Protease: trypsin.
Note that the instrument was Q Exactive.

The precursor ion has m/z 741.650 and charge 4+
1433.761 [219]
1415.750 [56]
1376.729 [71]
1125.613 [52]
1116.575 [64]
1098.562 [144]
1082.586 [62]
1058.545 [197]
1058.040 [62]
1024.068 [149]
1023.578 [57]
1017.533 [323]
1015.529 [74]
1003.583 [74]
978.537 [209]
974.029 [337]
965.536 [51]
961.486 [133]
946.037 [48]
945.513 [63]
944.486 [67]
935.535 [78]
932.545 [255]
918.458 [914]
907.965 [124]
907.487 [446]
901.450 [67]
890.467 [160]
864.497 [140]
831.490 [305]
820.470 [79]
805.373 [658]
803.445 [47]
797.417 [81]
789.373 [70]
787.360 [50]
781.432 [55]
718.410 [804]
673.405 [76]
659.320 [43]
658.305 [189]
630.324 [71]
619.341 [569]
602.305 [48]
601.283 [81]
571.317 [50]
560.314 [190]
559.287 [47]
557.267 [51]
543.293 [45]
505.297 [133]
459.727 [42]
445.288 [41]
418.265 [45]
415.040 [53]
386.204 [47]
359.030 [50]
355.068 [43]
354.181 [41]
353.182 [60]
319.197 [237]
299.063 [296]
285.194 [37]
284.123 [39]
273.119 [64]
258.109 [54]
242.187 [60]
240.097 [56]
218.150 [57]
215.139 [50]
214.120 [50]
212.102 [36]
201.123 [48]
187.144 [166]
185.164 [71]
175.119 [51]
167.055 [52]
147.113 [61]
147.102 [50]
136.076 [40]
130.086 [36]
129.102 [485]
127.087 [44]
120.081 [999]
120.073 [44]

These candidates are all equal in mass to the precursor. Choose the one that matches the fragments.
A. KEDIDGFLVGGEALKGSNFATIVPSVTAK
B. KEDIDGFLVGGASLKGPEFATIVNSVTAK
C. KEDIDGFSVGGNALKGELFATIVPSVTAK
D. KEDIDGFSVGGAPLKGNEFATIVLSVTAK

B.

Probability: 99%
Marked peaks: 147.113 [y1], 218.150 [y2], 319.197 [y3], 418.265 [y4], 505.297 [y5], 619.341 [y6], 718.410 [y7], 831.490 [y8], 932.545 [y9], 1003.583 [y10], 1376.729 [y13], 1433.761 [y14], 781.432 [y15^2], 945.513 [y19^2], 974.029 [y20^2], 1023.578 [y21^2], 601.283 [b5], 658.305 [b6], 805.373 [b7], 918.458 [b8], 459.727 [b8^2], 1017.533 [b9], 129.102 [y1-H2O], 130.086 [y1-NH3], 201.123 [y2-NH3], 1415.750 [y14-H2O], 787.360 [b7-H2O], 1058.040 [b21-H2O^2], 1058.545 [b21-NH3^2], 890.467 [a8], 187.144 [internal TI-CO], 214.120 [internal VN], 215.139 [internal TI], 242.187 [internal LK], 273.119 [internal GGAS], 284.123 [internal GPE], 120.081 [Imm-F]